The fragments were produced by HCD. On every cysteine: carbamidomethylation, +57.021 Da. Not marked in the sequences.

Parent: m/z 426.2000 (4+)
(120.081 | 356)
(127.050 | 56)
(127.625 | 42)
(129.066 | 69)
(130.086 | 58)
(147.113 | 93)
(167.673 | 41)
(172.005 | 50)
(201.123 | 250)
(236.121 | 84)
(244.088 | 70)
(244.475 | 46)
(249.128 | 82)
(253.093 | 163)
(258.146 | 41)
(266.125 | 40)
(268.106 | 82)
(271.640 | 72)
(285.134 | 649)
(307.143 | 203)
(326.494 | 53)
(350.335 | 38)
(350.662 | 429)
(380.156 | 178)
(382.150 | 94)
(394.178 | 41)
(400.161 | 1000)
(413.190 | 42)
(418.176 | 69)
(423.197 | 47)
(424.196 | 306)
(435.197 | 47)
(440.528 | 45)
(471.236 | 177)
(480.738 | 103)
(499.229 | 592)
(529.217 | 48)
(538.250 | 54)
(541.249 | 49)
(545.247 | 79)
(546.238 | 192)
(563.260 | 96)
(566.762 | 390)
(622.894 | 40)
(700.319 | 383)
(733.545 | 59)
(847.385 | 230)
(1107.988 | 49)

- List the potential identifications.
  FHDVAGDIFHQQCK
Estimated confidence: 0.99

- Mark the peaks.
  {"y1": 147.11, "y2": 307.14, "y3": 435.20, "y4": 563.26, "y5": 700.32, "y5++": 350.66, "y6": 847.39, "y6++": 424.20, "y7++": 480.74, "y8++": 538.25, "y9++": 566.76, "b2": 285.13, "b3": 400.16, "b4": 499.23, "b11+++": 423.20, "y1-NH3": 130.09, "y3-NH3": 418.18, "y4-H2O": 545.25, "y4-NH3": 546.24, "b3-H2O": 382.15, "a4": 471.24, "internal AG": 129.07, "internal HD": 253.09, "internal HQ": 266.13, "internal FHQ": 413.19, "internal FHQQ": 541.25, "Imm-F": 120.08}

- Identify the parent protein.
  Glucose-6-phosphate 1-dehydrogenase (G6PD, P11413), residues 373 to 386.

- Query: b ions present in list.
  b2, b3, b4 and b11.